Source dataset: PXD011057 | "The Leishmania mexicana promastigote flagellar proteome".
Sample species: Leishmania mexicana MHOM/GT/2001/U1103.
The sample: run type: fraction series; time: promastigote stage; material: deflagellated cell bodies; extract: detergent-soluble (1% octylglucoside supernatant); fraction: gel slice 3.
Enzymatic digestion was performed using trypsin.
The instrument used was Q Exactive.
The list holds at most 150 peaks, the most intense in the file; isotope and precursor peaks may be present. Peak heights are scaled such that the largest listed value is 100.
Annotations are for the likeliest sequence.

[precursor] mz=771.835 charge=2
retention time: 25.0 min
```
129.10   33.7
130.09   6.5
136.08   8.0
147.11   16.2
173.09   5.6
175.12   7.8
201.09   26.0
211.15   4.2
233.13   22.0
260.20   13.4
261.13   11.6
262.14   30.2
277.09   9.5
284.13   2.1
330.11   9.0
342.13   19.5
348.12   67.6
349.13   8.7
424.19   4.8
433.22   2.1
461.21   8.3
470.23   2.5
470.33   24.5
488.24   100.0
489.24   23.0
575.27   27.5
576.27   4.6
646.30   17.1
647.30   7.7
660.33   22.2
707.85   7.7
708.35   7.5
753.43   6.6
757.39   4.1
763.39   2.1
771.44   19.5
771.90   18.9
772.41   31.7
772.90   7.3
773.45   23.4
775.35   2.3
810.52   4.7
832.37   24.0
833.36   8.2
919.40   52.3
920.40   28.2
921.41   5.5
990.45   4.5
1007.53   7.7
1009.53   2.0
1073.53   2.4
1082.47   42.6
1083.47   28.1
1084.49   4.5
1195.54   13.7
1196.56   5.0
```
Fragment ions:
y_1-H2O: 129.10
y_1-NH3: 130.09
immonium Y: 136.08
y_1: 147.11
a_2: 173.09
b_2: 201.09
int(M[Oxidation]L-CO): 233.13
int(M[Oxidation]L): 261.13
y_2: 262.14
int(EM[Oxidation]): 277.09
b_3-CH4SO: 284.13
b_3-H2O: 330.11
int(PED): 342.13
b_3: 348.12
b_3 isotope: 349.13
int(M[Oxidation]LY): 424.19
b_4: 461.21
y_4-H2O: 470.23
y_4: 488.24
y_4 isotope: 489.24
y_5: 575.27
y_5 isotope: 576.27
y_6: 646.30
b_6-CH4SO: 647.30
y_7: 775.35
y_8: 832.37
b_8-CH4SO: 833.36
y_9: 919.40
y_9 isotope: 920.40
y_9 2nd isotope: 921.41
y_10: 1082.47
y_10 isotope: 1083.47
y_11: 1195.54
Peptide matches:
#1 AEM[Oxidation]LYSGEASPEDK (confidence 0.99)
Modifications: oxidation on M3 | Elemental formula: C64H99N15O27S | Calculated mass: 1541.6556 Da | Matched intensity: 74% | Bonds covered: 11 of 13 | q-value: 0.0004 | From protein: Elongation factor 2 (LMXM_36_0180, E9ASD6) | Position in protein: 351-364 | Species: Leishmania mexicana | Observed mass: 1541.655 Da